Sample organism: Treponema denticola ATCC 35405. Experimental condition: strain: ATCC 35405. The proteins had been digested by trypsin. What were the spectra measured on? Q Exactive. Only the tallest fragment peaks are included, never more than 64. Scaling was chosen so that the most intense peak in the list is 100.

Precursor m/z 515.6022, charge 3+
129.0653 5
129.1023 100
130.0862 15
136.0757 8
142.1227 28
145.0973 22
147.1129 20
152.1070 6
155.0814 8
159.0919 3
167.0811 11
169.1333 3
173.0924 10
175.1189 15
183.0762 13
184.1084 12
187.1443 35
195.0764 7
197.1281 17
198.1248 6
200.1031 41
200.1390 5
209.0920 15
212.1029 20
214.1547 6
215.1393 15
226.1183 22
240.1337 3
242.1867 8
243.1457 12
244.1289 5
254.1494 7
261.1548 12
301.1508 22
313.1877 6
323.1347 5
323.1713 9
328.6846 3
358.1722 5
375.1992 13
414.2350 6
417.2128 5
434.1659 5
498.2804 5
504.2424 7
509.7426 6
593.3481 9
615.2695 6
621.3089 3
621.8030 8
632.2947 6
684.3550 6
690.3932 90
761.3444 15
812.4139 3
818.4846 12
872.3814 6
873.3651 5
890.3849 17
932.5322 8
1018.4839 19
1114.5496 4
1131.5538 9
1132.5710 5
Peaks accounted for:
* 147.1129 = y1
* 261.1548 = y2
* 375.1992 = y3
* 504.2424 = y4
* 632.2947 = y5
* 761.3444 = y6
* 890.3849 = y7
* 1018.4839 = y8
* 509.7426 = y8^2+
* 1131.5538 = y9
* 215.1393 = b2
* 414.2350 = b4
* 129.1023 = y1-H2O
* 130.0862 = y1-NH3
* 243.1457 = y2-H2O
* 244.1289 = y2-NH3
* 358.1722 = y3-NH3
* 615.2695 = y5-NH3
* 872.3814 = y7-H2O
* 873.3651 = y7-NH3
* 1114.5496 = y9-NH3
* 621.3089 = y10-H2O^2+
* 621.8030 = y10-NH3^2+
* 197.1281 = b2-H2O
* 187.1443 = a2
* 301.1508 = TAQ internal
* 313.1877 = AQL internal
Proposed peptide: ITAQLKEEQENNK - very high
Modifications: none
Calculated monoisotopic mass: 1543.7842 Da
Intensity explained: 47%
Bonds covered: 10 of 12
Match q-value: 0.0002
Stretches of unproven order: I1-T2, A3-Q4